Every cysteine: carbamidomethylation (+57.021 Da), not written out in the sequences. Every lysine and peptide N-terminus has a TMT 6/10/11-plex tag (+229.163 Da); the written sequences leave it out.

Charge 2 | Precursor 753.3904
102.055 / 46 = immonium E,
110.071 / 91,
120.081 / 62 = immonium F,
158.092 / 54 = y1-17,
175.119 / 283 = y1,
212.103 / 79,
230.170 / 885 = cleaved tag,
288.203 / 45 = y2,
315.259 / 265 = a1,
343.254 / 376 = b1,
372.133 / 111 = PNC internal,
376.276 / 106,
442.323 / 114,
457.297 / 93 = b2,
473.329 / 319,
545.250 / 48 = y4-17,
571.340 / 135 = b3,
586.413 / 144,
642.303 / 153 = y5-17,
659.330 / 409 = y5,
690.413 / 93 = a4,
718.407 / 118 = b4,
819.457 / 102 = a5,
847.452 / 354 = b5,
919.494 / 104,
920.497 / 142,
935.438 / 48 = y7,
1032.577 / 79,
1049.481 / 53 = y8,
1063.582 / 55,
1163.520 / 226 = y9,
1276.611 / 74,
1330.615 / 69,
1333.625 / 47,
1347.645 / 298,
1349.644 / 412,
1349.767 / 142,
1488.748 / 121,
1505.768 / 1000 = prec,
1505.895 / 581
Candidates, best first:
  INNFEPNCLR - confident, 99%
PTMs: only the fixed ones
Formula: C62[13C]4H105N18[15N]O19S
Backbone bonds with an ion: 7 of 9
Measured neutral mass: 1504.766 Da
Order not shown by the fragments: P6-C8

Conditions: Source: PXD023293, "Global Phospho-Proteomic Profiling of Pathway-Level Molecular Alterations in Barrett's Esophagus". Species of origin: Homo sapiens. Recorded for this sample: material: esophageal biopsy; multiplexed: Barrett's esophagus, paired adjacent normal and non-Barrett's control biopsies. Proteolytic enzyme: trypsin. Spectra from Q Exactive HF-X. Processing: isotope clusters collapsed and converted to charge 1; other peaks left as measured.